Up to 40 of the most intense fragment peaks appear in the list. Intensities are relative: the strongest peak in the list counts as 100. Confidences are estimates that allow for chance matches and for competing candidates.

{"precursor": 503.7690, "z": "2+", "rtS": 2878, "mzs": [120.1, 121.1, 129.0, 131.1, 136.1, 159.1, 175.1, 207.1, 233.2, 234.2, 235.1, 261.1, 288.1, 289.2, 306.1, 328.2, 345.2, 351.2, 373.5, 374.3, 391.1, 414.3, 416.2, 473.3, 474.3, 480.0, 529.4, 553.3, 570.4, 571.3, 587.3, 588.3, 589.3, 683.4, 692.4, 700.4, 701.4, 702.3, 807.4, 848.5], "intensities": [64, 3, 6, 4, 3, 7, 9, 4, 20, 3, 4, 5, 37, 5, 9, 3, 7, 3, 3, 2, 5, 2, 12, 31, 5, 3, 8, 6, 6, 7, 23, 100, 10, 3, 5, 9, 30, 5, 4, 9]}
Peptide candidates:
  ASFIN[Deamidated]GAGIR - 95%
Mods: deamidation on N5
Calculated mass: 1005.5243 Da
Bond coverage: 8 of 9
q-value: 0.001
Residues the ladder does not order: A1-S2
Identified fragments: 120.1 is immonium F | 131.1 is a2 | 159.1 is b2 | 175.1 is y1 | 288.1 is y2 | 306.1 is b3 | 328.2 is y3-NH3 | 345.2 is y3 | 351.2 is y7^2 | 391.1 is a4 | 416.2 is y4 | 473.3 is y5 | 474.3 is y5 iso1 | 570.4 is y6-H2O | 571.3 is y6-NH3 | 588.3 is y6 | 589.3 is y6 iso1 | 683.4 is y7-H2O | 701.4 is y7 | 848.5 is y8

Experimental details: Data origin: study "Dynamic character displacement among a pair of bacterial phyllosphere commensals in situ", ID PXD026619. Species listed for the study: Rhizobium sp. Leaf68 and Sphingomonas sp. Leaf257. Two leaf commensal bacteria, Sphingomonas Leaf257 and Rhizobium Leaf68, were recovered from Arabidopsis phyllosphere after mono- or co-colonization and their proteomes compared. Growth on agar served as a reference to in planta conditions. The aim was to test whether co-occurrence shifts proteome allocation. Cell pellets lysed in urea with sonication, reduced, alkylated, trypsin digested, C18 desalted; analysed by nanoUPLC on Orbitrap Fusion Tribrid, 3% ACN/0.1% FA resolubilization. The digestion used trypsin. Instrument used: Orbitrap Fusion. Fragmentation used: HCD. Fragment tolerance: 0.5 m/z.